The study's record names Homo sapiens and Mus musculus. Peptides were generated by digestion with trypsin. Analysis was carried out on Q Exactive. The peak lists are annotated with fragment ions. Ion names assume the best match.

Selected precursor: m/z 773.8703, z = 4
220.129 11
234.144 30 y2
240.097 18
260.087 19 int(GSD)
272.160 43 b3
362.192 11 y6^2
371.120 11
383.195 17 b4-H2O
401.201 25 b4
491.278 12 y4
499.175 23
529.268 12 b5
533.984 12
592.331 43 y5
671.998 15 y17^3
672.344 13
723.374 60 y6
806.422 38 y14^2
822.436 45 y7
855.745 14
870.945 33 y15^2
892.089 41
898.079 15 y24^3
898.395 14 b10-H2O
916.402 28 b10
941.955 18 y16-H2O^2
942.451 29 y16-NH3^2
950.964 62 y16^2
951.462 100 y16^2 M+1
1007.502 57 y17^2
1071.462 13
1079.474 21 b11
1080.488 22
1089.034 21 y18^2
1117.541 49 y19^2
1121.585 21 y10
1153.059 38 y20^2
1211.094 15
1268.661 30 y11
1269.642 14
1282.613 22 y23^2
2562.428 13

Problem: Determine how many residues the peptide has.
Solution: 28 amino acid residues.

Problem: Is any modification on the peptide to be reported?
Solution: Yes, carbamidomethylation on C13.

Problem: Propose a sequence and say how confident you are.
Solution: TGIEQGSDAGYLC[Carbamidomethyl]ESQKFGELVMTKESK - 99%

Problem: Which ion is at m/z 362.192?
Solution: Ion y6^2 is the peak at m/z 362.192: the last 6 residues (MTKESK), charge 2+.

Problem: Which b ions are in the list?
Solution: b3, b4, b5, b10 and b11.

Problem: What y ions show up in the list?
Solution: y2, y4, y5, y6, y7, y10, y11, y14, y15, y16, y17, y18, y19, y20, y23 and y24.

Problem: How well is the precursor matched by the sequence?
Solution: +1.4 ppm, based on a calculated m/z of 773.8692.